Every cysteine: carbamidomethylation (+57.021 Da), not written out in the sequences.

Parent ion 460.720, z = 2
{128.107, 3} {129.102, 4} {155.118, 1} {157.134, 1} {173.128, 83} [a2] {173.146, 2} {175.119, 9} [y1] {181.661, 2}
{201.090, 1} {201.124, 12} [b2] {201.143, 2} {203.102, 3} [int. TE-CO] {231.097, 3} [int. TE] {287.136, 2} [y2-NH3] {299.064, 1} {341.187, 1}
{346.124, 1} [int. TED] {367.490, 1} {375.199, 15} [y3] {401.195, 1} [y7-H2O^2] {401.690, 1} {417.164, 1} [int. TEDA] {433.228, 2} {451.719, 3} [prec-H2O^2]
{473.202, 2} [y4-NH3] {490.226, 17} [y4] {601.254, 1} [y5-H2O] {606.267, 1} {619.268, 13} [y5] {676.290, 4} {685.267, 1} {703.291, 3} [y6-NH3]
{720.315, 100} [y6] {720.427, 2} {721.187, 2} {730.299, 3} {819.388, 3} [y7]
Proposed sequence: TVTEDAER
ID confidence: 99%
Other contenders: -
Mods: none
Molecular formula: C36H61N11O17
Cleavages seen: 6 of 7
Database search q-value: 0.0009
Protein: Isoniazid-induced protein IniA (iniA, P9WJ99)
Protein positions: 386-393
Protein's organism: Mycobacterium tuberculosis
Precursor neutral mass: 919.425 Da
Stretches of unproven order: A6-E7

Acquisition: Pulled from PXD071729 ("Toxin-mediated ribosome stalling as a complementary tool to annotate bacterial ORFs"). The sample analysed here came from Mycobacterium tuberculosis H37Rv. Enzyme used for proteolysis: trypsin. The peptides were measured on Orbitrap Eclipse.